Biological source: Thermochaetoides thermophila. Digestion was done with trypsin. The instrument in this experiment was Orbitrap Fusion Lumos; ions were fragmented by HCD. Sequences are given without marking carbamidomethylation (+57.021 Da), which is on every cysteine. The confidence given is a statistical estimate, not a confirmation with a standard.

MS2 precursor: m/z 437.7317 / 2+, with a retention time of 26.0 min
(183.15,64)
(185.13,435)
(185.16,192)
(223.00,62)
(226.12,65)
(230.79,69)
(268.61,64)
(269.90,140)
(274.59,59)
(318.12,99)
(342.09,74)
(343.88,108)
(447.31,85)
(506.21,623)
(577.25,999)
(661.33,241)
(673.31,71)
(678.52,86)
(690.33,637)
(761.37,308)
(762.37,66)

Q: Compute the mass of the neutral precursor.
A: Taking the proton mass 1.00728 off the m/z and then multiplying by 2 gives 873.449 Da.

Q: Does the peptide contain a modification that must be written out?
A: Nope.

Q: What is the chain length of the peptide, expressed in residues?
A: It has 8 residues.

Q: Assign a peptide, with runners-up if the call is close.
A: LAIAGNCR
Est. probability: 99%

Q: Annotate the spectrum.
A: 185.13 b2 | 318.12 y2-NH3 | 506.21 y4 | 577.25 y5 | 673.31 y6-NH3 | 690.33 y6 | 761.37 y7